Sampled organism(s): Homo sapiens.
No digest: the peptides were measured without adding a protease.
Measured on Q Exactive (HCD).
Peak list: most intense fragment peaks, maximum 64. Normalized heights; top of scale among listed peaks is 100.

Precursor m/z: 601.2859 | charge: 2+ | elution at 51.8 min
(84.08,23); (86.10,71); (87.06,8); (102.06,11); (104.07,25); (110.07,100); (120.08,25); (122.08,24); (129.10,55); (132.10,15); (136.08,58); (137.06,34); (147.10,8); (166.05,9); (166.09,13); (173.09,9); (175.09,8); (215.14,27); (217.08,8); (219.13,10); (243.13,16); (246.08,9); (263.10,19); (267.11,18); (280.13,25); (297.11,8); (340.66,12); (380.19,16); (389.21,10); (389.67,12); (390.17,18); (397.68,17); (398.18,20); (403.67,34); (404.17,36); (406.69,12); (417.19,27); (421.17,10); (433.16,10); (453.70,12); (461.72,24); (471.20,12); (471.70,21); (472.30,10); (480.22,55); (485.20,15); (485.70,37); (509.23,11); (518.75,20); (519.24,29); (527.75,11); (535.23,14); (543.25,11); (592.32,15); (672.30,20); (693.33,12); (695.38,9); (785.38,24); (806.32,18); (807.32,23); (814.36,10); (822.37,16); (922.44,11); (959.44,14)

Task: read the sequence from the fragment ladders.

Converting the precursor at m/z 601.2859 (2+) to neutral mass gives 1200.557 Da.

y series, C-terminal residue first, counted from water plus a proton (19.018):
y1 166.09: +147.07 = F
y2 280.13: +114.04 = N
y3 417.19: +137.06 = H
y5 693.33: +276.14 = perhaps L/I + Y (order unknown)
y6 822.37: +129.04 = E
y7 959.44: +137.07 = H
Delta (MH+ - last y): 242.12 = perhaps E + L/I, or K + N (order unknown)

Here is the b series, read from the N-terminus and starting from a proton (1.007):
b2 243.13: +242.12 = perhaps E + L/I, or K + N (order unknown)
b3 380.19: +137.06 = H
b4 509.23: +129.04 = E
b5 672.30: +163.07 = Y
b6 785.38: +113.08 = L/I
b7 922.44: +137.06 = H
Difference between MH+ less water and the last b ion: 261.11 = perhaps F + N (order unknown)

Together the steps give (242.12 Da)HEYLHNF, with each open stretch written as its mass. L stands for leucine or isoleucine, which have the same mass.

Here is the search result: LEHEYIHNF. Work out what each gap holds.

242.12 = LE (calculated 242.127)
Its calculated mass is 1200.556 Da, and the precursor gives 1200.557.

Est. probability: 99%
Marked peaks: 166.09 = y1+, 280.13 = y2+, 417.19 = y3+, 693.33 = y5+, 822.37 = y6+, 959.44 = y7+, 480.22 = y7++, 243.13 = b2+, 380.19 = b3+, 509.23 = b4+, 672.30 = b5+, 785.38 = b6+, 922.44 = b7+, 461.72 = b7++, 518.75 = b8++, 263.10 = y2-NH3+, 471.70 = y7-NH3++, 215.14 = a2+, 267.11 = int EH, 543.25 = int HEYI, 86.10 = L/I immonium, 87.06 = N immonium, 102.06 = E immonium, 110.07 = H immonium, 120.08 = F immonium, 136.08 = Y immonium